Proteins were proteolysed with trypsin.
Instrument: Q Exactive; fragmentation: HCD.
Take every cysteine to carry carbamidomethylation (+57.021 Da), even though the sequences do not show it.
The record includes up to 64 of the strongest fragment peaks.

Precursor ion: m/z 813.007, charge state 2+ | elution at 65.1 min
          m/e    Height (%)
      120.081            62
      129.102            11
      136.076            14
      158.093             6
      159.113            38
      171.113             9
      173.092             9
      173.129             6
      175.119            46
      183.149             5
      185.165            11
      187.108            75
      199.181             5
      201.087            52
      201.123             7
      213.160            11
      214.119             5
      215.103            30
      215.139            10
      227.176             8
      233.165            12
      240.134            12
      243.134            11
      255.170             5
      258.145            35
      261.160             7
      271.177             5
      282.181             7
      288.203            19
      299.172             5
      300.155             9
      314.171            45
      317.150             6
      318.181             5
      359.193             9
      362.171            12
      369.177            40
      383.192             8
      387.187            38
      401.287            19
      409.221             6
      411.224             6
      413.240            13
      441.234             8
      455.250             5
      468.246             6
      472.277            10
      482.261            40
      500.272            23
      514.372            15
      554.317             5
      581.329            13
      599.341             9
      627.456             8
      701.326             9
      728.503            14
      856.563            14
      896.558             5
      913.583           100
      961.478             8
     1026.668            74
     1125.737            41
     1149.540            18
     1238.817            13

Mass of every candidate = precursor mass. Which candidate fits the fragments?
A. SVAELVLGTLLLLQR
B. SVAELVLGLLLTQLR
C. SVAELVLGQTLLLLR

SVAELVLGQTLLLLR (C). Matched fragment ions of the b and y series: 11 for A, 12 for B and 16 for C.

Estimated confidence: 99%
Fragment assignments:
y1: 175.119
y2: 288.203
y3: 401.287
y4: 514.372
y5: 627.456
y6: 728.503
y7: 856.563
y8: 913.583
y9: 1026.668
y10: 1125.737
y11: 1238.817
b2: 187.108
b3: 258.145
b4: 387.187
b5: 500.272
b6: 599.341
y1-NH3: 158.093
y2-NH3: 271.177
y8-NH3: 896.558
b3-H2O: 240.134
b4-H2O: 369.177
b5-H2O: 482.261
b6-H2O: 581.329
a2: 159.113
a4: 359.193
a5: 472.277
internal VA: 171.113
internal AE-CO: 173.092
internal LV-CO: 185.165
internal LL-CO: 199.181
internal AE: 201.087
internal LV: 213.160
internal TL: 215.139
internal LL: 227.176
internal EL: 243.134
internal LGQ: 299.172
internal VAE: 300.155
internal AEL: 314.171
internal VAEL: 413.240